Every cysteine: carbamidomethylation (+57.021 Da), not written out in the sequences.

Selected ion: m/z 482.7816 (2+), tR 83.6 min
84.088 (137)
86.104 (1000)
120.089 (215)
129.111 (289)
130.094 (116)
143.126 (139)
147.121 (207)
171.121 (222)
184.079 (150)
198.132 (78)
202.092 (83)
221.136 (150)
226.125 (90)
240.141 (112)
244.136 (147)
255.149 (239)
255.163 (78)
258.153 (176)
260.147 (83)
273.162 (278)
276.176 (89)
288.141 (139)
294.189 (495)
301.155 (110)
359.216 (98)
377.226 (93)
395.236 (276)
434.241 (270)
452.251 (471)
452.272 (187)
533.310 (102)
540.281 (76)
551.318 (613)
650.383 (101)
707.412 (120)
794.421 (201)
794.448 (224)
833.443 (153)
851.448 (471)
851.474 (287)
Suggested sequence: LGSGVVGTFK
Confidence: high
PTMs: none; Theoretical neutral mass: 963.5389 Da; Error: +10.1 ppm; Explained intensity: 32%; Cleavages seen: 7 of 9; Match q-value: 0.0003; Protein match: Large ribosomal subunit protein bL9 (rplI, A0AAX0RHP9); Residues whose order the peaks leave open: T8-K10
Ions assigned:
mz,ion
377.226,y3-H2O
395.236,y3
434.241,y4-H2O
452.251,y4
533.310,y5-H2O
551.318,y5
650.383,y6
707.412,y7
794.448,y8
833.443,y9-H2O
851.474,y9

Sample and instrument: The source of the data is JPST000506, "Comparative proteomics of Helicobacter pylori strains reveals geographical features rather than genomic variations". Bacterial cell lysates digested with trypsin, with phosphopeptide analysis; LC-MS/MS on Q Exactive and TripleTOF 5600 instruments. The sample: organism: Helicobacter pylori. Proteolytic enzyme: trypsin.